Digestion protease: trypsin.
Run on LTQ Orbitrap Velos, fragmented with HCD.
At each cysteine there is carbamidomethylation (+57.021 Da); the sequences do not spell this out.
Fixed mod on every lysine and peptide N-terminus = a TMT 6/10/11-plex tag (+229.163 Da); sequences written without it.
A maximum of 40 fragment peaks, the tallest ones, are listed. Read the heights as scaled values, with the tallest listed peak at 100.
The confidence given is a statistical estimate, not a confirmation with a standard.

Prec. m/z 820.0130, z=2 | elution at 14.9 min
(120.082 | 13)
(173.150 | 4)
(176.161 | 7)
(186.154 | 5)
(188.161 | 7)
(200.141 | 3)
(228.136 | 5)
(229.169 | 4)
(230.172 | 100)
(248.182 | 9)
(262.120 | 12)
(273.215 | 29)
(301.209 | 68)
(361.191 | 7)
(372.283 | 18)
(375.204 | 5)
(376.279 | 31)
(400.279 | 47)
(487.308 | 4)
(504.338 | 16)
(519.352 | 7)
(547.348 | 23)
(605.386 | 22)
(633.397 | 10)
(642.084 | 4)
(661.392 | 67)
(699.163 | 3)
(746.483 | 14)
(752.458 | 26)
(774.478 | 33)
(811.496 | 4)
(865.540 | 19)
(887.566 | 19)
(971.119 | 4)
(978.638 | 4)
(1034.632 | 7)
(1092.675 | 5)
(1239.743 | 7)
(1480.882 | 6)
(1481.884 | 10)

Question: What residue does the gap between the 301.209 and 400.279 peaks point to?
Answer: A gap of 99.070 fits valine (V), residue mass 99.068.

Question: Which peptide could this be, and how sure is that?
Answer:
1) AVFNIIFTQK | 0.99

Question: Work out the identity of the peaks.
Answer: 120.08 immonium F | 200.14 int. NI-CO | 228.14 int. NI | 230.17 whole tag | 262.12 int. FN | 273.22 a1 | 301.21 b1 | 361.19 int. VFN | 372.28 a2 | 375.20 int. FNI | 376.28 y1 | 400.28 b2 | 487.31 y2-NH3 | 504.34 y2 | 519.35 a3 | 547.35 b3 | 605.39 y3 | 633.40 a4 | 661.39 b4 | 746.48 a5 | 752.46 y4 | 774.48 b5 | 811.50 prec-NH3^2+ | 865.54 y5 | 887.57 b6 | 1034.63 b7 | 1092.68 y7 | 1239.74 y8

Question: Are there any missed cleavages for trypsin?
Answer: The peptide contains none.